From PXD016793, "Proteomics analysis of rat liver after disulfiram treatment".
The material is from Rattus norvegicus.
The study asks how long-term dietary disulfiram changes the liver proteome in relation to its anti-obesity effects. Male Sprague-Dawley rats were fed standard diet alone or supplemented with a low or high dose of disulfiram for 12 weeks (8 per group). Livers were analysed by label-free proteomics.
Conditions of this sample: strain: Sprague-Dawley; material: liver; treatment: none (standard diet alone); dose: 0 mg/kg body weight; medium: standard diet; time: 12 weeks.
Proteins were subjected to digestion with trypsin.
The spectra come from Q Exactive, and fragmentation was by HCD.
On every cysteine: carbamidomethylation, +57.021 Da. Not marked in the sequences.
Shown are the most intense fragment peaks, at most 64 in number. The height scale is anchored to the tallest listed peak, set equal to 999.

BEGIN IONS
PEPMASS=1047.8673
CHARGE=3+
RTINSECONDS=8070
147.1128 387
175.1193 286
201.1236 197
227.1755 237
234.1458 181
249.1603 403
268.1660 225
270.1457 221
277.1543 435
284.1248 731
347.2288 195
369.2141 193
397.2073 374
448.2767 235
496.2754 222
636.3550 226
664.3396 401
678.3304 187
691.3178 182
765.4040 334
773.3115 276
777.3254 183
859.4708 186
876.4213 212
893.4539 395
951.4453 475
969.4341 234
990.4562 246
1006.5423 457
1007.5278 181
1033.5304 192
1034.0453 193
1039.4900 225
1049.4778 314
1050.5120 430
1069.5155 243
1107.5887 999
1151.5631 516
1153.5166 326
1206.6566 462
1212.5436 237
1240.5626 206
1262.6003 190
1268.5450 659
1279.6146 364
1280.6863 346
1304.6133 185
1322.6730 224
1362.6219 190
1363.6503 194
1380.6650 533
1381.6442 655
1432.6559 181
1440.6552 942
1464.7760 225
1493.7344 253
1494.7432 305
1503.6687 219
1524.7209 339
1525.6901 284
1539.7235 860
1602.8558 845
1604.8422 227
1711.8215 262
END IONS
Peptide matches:
  SSIYGRPGACYIDVPADLVTLQESTTSIK (0.98)
PTMs: only the fixed ones
Share of listed intensity explained: 43%
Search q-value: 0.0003
Source protein: 2-hydroxyacyl-CoA lyase 1 (Hacl1, Q8CHM7)
Protein's organism: Rattus norvegicus
Observed mass: 3140.580 Da
Residues whose order the peaks leave open: S1-R6, P7-C10, I12-D13, P15-L18, S24-T25, S27-I28
Matched peaks: y1 at 147.11 | internal VPA at 268.17 | b3-H2O at 270.15 | internal PAD at 284.12 | y3 at 347.23 | internal PADL at 397.21 | y4 at 448.28 | internal PADLV at 496.28 | y6 at 636.36 | b6 at 664.34 | y7 at 765.40 | y8-NH3 at 876.42 | y8 at 893.45 | y9 at 1006.54 | b10 at 1049.48 | y10 at 1107.59 | y11 at 1206.66 | b11 at 1212.54 | b13 at 1440.66 | b14 at 1539.72 | y15 at 1602.86